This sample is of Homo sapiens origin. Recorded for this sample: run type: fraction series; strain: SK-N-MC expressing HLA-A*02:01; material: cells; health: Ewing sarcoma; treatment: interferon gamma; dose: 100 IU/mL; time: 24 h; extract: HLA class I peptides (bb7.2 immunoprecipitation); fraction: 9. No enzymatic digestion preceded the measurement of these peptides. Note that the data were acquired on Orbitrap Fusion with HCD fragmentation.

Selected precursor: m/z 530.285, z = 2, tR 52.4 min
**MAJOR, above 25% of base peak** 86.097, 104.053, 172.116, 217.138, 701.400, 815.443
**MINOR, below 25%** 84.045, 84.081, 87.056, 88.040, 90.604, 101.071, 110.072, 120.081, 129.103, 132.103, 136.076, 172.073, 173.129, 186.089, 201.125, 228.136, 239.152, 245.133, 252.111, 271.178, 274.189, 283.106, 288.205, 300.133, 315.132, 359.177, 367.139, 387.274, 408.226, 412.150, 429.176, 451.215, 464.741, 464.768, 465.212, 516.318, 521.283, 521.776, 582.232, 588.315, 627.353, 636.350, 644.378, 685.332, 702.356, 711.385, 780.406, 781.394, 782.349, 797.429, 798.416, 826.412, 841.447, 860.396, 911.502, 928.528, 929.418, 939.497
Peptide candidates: {"MLNGQEVRL": "99%"}
PTMs: none; Formula: C44H78N14O14S; Backbone bonds with an ion: 8 of 8; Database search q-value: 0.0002; From protein: Beta-2-syntrophin (SNTB2, Q13425); Neutral mass: 1058.555 Da
Annotated peaks:
84.045	E-H2O immonium
86.097	L/I immonium
87.056	N immonium
101.071	Q immonium
104.053	M immonium
132.103	y1
172.073	internal NG
186.089	internal GQ
217.138	a2
228.136	internal LN
245.133	b2
271.178	y2-NH3
288.205	y2
300.133	internal NGQ
315.132	internal GQE
359.177	b3
387.274	y3
408.226	y7^2
429.176	internal NGQE
464.741	b8^2
464.768	y8^2
516.318	y4
521.283	prec-H2O^2
521.776	prec-NH3^2
627.353	y5-NH3
644.378	y5
701.400	y6
797.429	y7-H2O
798.416	y7-NH3
815.443	y7
911.502	y8-NH3
928.528	y8